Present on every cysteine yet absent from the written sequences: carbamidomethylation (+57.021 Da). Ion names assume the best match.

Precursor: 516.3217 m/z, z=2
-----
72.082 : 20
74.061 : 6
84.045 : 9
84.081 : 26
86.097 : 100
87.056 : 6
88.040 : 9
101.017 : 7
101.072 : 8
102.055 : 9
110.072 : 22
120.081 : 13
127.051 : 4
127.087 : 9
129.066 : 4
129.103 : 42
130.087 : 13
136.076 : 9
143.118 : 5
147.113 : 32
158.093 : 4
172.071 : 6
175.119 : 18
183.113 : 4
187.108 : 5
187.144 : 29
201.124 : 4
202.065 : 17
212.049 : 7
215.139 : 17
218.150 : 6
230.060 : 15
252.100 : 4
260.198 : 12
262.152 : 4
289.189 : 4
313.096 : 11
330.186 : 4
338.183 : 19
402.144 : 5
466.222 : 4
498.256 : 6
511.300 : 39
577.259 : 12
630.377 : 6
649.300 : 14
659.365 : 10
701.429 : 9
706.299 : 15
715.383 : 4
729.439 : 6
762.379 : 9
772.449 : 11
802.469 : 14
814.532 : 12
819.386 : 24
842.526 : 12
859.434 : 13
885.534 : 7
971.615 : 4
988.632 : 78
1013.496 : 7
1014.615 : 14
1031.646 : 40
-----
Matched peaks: none
Candidate: no reliable match
Observed mass: 1030.629 Da

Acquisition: The sample was obtained from Enterobacter cloacae. Digestion enzyme: trypsin. Instrument | Q Exactive Plus. The software merged each recognised isotope cluster into one peak at charge 1.